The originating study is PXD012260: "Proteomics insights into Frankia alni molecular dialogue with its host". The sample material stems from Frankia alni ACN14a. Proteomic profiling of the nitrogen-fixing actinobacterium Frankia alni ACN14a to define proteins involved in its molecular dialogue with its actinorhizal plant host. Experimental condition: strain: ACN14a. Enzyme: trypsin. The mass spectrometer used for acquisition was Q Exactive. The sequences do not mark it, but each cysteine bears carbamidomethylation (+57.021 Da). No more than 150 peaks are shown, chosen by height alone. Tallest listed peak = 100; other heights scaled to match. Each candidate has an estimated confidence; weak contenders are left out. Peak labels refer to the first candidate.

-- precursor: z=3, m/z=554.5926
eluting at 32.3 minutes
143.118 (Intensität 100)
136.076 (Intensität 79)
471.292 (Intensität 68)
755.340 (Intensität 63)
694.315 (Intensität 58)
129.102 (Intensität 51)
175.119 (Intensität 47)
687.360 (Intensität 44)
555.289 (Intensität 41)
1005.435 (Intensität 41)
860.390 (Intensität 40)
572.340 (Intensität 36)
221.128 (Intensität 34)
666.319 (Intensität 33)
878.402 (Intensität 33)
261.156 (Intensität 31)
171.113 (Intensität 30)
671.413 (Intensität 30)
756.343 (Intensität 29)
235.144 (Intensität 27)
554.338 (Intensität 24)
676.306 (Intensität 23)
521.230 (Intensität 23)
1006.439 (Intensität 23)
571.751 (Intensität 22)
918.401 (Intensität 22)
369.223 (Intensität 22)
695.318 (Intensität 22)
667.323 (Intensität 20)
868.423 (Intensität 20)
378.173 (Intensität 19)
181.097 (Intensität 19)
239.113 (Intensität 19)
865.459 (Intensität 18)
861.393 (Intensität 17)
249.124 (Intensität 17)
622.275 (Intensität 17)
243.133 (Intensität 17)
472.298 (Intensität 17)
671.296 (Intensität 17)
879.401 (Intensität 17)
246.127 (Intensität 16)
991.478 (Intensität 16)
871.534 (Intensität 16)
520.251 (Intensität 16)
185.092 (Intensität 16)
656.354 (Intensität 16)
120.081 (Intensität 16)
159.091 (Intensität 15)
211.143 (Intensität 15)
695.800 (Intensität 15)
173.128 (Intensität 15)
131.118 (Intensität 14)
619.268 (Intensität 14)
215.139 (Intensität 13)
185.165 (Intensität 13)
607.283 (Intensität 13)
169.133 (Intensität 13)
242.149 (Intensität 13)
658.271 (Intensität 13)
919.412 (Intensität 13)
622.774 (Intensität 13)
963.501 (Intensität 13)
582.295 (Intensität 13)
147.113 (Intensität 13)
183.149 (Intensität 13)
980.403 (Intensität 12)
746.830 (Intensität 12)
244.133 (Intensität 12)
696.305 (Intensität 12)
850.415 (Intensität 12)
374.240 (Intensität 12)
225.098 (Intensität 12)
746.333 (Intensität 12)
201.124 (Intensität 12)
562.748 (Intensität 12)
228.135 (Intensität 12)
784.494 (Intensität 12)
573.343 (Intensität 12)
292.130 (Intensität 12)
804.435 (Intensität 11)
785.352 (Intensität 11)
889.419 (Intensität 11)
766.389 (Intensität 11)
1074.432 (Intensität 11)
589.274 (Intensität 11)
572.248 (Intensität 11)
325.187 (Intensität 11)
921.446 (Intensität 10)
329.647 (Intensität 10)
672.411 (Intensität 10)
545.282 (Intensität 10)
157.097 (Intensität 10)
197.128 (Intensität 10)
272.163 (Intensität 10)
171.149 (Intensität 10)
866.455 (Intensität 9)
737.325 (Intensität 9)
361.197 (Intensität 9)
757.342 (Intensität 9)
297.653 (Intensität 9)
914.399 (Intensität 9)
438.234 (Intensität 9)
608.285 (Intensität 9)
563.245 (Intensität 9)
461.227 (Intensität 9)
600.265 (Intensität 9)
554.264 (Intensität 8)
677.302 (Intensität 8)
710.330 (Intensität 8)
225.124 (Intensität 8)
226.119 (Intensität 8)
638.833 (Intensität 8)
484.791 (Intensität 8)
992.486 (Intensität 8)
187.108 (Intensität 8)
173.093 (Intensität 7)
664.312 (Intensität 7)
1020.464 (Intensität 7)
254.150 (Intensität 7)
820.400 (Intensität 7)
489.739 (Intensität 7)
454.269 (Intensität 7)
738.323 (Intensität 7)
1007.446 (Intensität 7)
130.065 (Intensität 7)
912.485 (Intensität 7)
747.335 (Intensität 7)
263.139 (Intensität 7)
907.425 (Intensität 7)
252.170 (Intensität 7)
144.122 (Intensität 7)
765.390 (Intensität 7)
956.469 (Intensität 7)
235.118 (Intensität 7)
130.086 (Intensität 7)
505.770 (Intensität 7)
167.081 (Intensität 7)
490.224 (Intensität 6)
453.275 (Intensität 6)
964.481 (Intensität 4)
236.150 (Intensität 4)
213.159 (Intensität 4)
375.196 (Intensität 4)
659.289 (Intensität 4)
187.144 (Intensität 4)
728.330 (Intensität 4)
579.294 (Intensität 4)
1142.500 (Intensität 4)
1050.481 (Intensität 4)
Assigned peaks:
120.081 → imm(F)
136.076 → imm(Y)
143.118 → a2
144.122 → a2 isotope
159.091 → imm(W)
171.113 → b2
175.119 → y1
254.150 → b3-H2O
272.163 → b3
329.647 → y4++
361.197 → y2
378.173 → y5++
521.230 → y3
562.748 → y8-H2O++
563.245 → y8-H2O++ isotope
571.751 → y8++
572.248 → y8++ isotope
622.275 → y9++
622.774 → y9++ isotope
737.325 → y11-H2O++
746.333 → y11++
746.830 → y11++ isotope
747.335 → y11++ 2nd isotope
755.340 → y5
756.343 → y5 isotope
757.342 → y5 2nd isotope
889.419 → b8-H2O
907.425 → b8
918.401 → y6
919.412 → y6 isotope
1005.435 → y7
1006.439 → y7 isotope
1007.446 → y7 2nd isotope
1142.500 → y8
Likeliest peptide: GLTFTHSYPHCWR
Posterior probability: 0.99
Explained intensity: 30% | From protein: Isoleucine--tRNA ligase (ileS, Q0RNN0) | Protein positions: 421-433 | Observed mass: 1660.756 Da | Stretches of unproven order: G1-L2
Likely co-fragmented peptide: RYAESSPSIVTPLNK (3+), giving y1 147.113, y2 261.156, y3 374.240, y4 471.292, b4 520.251, y5 572.340, b5 607.283, b6 694.315, y7 784.494, b8 878.402, b9 991.478